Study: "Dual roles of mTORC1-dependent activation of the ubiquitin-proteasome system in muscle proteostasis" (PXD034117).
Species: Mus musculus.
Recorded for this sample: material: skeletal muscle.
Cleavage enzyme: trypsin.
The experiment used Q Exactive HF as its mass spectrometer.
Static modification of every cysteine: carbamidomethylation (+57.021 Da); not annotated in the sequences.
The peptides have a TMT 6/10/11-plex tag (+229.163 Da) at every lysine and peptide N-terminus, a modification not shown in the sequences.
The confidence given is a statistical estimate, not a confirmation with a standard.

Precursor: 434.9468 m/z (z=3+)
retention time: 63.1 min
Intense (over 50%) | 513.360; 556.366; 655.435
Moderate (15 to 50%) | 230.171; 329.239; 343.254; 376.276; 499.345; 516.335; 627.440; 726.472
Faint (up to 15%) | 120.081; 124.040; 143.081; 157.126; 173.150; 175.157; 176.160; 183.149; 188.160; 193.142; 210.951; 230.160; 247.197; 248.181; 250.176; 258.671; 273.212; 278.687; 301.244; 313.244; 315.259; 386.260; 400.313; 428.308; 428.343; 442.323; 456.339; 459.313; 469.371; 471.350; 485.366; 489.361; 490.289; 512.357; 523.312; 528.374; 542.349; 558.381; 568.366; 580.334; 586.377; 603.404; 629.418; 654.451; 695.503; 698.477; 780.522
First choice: LLGPLGM[Oxidation]K 0.99
PTMs: oxidation on M7 | Elemental formula: C54[13C]8H109N11[15N]2O14S | Calculated monoisotopic mass: 1301.8147 Da | Precursor error: +3.0 ppm | Bonds covered: 6 of 7 | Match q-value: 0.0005 | Protein match: Glycogen debranching enzyme (Agl, F8VPN4) | Stretches of unproven order: P4-L5
Assignments:
y1	376.276
y2	523.312
y3	580.334
b1	343.254
b2	456.339
b3	513.360
b6	780.522
y2-CH4SO	459.313
y3-CH4SO	516.335
y4-CH4SO	629.418
y5-CH4SO	726.472
a1	315.259
a2	428.343
a3	485.366
intact tag	230.171